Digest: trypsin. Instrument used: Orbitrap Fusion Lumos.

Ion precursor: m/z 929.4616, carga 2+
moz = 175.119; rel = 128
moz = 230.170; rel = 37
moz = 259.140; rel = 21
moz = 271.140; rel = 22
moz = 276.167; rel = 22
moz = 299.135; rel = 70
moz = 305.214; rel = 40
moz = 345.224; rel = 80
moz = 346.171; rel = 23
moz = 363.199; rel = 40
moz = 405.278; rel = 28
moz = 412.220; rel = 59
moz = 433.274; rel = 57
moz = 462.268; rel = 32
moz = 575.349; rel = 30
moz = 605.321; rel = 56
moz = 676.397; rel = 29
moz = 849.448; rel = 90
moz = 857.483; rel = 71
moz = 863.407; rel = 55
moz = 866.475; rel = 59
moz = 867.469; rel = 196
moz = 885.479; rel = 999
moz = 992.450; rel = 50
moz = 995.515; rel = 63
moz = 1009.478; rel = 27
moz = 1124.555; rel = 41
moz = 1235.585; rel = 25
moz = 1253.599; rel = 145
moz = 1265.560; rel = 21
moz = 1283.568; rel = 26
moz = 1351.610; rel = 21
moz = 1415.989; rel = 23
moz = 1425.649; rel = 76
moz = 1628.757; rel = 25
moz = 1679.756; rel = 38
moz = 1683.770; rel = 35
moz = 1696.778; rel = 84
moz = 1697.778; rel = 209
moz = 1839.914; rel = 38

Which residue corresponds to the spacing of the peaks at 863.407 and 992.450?
A gap of 129.043 fits glutamate (E), residue mass 129.043.

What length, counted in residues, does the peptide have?
13 residues long.

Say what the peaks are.
175.12 is y1, 276.17 is y2, 363.20 is y3, 462.27 is y4, 575.35 is y5, 676.40 is y6, 866.48 is y7, 995.52 is y8, 1124.56 is y9, 1253.60 is y10, 1425.65 is y12, 433.27 is b1, 605.32 is b3, 863.41 is b5, 992.45 is b6, 1283.57 is b8, 259.14 is y2-NH3, 346.17 is y3-NH3, 849.45 is y7-NH3, 1235.59 is y10-H2O, 1351.61 is y11-NH3, 1265.56 is b8-H2O, 405.28 is a1, 305.21 is intact tag

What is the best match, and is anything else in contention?
- (tmtpro)-QGDEEEW(kyn)TIVSTR (0.90)